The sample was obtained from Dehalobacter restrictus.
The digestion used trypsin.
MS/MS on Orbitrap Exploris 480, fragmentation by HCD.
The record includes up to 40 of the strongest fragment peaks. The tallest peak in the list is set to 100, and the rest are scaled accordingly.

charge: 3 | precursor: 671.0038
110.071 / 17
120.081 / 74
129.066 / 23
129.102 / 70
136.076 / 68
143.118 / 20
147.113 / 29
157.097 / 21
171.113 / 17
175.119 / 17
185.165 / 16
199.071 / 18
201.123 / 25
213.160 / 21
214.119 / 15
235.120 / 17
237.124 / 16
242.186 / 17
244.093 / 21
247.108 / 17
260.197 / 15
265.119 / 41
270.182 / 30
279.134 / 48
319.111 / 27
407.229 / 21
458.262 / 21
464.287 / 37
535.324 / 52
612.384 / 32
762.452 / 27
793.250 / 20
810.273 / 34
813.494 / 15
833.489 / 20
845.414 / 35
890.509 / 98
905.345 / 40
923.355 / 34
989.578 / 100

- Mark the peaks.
  * 120.081 = imm. F
* 129.066 = int GA
* 129.102 = y1-H2O
* 136.076 = imm. Y
* 147.113 = y1
* 157.097 = int VG
* 185.165 = int LV-CO
* 213.160 = int LV
* 242.186 = y2-H2O
* 260.197 = y2
* 265.119 = a2
* 464.287 = y4
* 535.324 = y5
* 762.452 = y7
* 793.250 = b7-NH3
* 810.273 = b7
* 833.489 = y8
* 890.509 = y9
* 905.345 = b8-H2O
* 923.355 = b8
* 989.578 = y10

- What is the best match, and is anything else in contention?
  {"EYGC[Carbamidomethyl]EGNLVVGANIAGFLK": "firm"}

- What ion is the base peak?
  The peak at m/z 989.578 belongs to y10, i.e. the last 10 residues (VGANIAGFLK), charge 1+.

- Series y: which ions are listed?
  y1, y2, y4, y5, y7, y8, y9 and y10.

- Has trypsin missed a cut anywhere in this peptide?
  Missed sites: 0.